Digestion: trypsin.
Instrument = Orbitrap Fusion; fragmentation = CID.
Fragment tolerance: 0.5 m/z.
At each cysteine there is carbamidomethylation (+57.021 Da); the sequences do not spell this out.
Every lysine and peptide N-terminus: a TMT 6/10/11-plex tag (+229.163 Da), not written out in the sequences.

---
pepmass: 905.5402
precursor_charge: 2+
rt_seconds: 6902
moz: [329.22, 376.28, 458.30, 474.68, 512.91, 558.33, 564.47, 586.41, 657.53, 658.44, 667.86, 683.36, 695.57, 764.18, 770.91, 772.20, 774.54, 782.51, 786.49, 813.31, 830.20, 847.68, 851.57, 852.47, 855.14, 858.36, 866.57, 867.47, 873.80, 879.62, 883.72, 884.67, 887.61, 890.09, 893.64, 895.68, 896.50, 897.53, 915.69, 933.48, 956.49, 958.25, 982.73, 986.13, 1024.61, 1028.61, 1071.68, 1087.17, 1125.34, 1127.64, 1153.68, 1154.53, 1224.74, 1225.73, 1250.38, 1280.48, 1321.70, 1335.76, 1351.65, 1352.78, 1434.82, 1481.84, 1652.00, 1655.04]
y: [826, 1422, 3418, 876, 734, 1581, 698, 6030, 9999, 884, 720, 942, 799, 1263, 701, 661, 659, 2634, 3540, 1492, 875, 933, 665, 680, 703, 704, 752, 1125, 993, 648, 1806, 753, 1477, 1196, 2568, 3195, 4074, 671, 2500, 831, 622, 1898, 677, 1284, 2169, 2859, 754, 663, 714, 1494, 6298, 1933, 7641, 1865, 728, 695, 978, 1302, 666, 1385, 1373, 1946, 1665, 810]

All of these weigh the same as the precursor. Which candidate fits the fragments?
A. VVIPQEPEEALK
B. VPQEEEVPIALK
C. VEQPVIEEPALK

VEQPVIEEPALK, labeled C. Per candidate, the matched b and y ions number 10 for A, 10 for B and 21 for C.

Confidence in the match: 99%
Marked peaks: 329.22 -> b1, 376.28 -> y1, 458.30 -> b2, 558.33 -> a3, 564.47 -> y8^2, 586.41 -> b3, 657.53 -> y4, 658.44 -> y4 isotope, 683.36 -> b4, 782.51 -> b5, 786.49 -> y5, 895.68 -> b6, 896.50 -> precursor-H2O^2, 915.69 -> y6, 1024.61 -> b7, 1028.61 -> y7, 1127.64 -> y8, 1153.68 -> b8, 1154.53 -> b8 isotope, 1224.74 -> y9, 1225.73 -> y9 isotope, 1321.70 -> b10, 1335.76 -> y10-NH3, 1352.78 -> y10, 1434.82 -> b11, 1481.84 -> y11